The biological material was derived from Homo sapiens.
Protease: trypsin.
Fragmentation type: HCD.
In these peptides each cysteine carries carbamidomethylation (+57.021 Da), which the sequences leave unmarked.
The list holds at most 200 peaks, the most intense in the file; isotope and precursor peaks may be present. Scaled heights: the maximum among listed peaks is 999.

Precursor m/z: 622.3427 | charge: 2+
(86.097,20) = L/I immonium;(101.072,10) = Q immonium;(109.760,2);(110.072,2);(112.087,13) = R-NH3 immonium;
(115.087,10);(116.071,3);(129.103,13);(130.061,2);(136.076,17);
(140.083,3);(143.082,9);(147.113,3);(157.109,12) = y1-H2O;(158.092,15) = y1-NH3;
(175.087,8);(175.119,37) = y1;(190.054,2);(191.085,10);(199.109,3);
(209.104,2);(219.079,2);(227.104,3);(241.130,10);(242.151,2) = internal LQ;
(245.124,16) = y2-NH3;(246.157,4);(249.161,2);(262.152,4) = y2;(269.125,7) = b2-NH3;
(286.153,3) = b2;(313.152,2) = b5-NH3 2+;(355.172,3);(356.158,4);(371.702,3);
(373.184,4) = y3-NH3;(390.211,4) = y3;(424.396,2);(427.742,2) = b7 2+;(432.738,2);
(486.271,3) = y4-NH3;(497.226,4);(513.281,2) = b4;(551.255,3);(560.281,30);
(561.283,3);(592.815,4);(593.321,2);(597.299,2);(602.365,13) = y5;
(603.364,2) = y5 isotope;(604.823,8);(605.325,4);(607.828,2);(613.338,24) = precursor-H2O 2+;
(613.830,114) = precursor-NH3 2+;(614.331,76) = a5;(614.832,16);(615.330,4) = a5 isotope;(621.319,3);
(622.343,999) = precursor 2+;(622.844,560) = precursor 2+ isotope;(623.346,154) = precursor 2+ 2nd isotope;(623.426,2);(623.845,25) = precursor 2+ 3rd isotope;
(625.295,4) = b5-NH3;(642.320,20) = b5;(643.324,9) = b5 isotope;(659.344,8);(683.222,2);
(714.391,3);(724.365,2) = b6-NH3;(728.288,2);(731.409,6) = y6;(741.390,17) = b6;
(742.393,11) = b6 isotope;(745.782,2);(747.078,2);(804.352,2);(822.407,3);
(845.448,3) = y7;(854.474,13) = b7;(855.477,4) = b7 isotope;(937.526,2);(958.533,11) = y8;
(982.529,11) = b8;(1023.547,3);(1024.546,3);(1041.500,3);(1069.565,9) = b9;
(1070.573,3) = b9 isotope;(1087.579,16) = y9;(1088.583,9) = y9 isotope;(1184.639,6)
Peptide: RELNEVLQSR
Confidence in the match: 0.99
PTMs: none
Elemental formula: C51H90N18O18
Calculated mass: 1242.6680 Da
Cleavages seen: 9 of 9
Species: Homo sapiens
Order not fixed by the main ion series: none